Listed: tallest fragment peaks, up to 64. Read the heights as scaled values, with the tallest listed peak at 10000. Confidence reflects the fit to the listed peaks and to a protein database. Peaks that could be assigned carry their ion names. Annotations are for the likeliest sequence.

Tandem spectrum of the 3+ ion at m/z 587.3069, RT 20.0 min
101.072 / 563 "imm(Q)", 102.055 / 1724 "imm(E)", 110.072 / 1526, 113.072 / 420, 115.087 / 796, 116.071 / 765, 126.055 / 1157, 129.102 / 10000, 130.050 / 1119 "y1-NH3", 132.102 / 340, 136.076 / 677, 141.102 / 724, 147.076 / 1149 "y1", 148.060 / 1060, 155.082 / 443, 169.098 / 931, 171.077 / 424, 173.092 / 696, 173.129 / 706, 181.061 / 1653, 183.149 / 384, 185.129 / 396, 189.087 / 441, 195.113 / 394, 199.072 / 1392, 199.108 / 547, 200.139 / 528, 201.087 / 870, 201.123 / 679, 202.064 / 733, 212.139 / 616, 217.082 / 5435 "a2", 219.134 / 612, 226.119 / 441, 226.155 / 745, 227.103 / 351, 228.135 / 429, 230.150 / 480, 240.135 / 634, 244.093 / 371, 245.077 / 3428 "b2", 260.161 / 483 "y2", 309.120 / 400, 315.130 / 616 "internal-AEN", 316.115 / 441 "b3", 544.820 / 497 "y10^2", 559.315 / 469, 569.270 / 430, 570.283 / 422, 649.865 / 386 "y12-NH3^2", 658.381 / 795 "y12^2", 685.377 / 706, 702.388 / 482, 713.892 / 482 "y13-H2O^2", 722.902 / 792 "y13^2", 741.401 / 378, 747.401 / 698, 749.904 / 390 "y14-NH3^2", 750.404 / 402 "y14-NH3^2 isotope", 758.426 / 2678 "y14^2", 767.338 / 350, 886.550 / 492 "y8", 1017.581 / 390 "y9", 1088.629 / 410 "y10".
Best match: DEAENLAMKGGKKQLQ, 99%
Formula: C73H126N22O26S
Theoretical neutral mass: 1758.8934 Da
Precursor error: +3.1 ppm
Share of listed intensity explained: 38%
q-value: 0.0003
Measured neutral mass: 1758.899 Da
Residues whose order the peaks leave open: D1-E2, N5-L6, K9-Q14

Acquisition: The biological source of the sample is Siniperca chuatsi. Recorded for this sample: material: fermented fish (Chouguiyu); treatment: spontaneous fermentation; time: 8 days fermentation; extract: peptide extract (0.01 M HCl, ethanol deproteinised). Proteolytic digestion was not part of the sample preparation. Setup: Q Exactive HF, HCD.